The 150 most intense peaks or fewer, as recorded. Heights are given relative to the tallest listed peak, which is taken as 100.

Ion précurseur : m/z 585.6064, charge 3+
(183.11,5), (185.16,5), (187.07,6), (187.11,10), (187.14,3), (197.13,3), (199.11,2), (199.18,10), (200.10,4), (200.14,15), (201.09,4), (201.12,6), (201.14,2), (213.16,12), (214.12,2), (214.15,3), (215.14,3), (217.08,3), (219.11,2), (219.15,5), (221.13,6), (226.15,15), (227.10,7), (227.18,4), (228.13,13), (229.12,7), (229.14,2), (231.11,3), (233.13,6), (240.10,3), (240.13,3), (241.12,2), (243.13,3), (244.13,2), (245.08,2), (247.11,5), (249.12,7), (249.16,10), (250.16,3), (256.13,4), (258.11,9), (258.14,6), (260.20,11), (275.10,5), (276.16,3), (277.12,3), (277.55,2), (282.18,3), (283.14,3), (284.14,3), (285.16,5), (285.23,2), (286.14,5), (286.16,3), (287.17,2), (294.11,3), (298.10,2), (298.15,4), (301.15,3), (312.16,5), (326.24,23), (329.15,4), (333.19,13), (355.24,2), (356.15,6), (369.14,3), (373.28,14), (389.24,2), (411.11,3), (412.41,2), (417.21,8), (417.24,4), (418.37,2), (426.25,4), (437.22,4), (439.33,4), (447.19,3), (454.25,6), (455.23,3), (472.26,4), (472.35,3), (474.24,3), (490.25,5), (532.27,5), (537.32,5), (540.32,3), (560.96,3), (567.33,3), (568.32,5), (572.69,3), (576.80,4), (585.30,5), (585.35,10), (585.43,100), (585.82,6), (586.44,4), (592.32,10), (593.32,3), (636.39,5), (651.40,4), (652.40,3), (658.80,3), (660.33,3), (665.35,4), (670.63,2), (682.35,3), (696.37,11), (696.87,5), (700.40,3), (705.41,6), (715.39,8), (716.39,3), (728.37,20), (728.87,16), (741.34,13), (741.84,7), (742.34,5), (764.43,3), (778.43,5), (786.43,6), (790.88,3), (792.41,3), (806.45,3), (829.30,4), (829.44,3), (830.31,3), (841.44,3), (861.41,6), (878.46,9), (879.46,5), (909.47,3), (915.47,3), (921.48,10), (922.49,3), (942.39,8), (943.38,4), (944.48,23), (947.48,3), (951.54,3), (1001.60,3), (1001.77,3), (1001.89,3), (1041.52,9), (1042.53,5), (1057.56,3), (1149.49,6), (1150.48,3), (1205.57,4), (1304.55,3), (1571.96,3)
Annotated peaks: 333.19 is y2 +WK, 682.35 is y5 +SYV, 947.48 is y7 +HQ, 474.24 is y7^2+, 1205.57 is y9 +EE, 741.34 is y11^2+ +FE, 790.88 is y12^2+ +V, 792.41 is y6-H2O, 658.80 is y10-H2O^2+, 256.13 is b3-H2O, 741.84 is y11^2+ iso1, 742.34 is y11^2+ iso2
Interpretation: SSVFEEEHQSYVWK
Match probability: 0.90
Calculated mass: 1753.7948 Da | Explained intensity: 7% | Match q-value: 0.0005 | Protein match: Membrane fusion protein, putative (CT0464, Q8KF67) | Residues: 292-305 | Organism: Chlorobaculum tepidum

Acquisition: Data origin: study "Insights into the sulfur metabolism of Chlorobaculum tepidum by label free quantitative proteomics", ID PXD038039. Species: Chlorobaculum tepidum TLS. Enzyme used for proteolysis: trypsin. Fragmentation | HCD.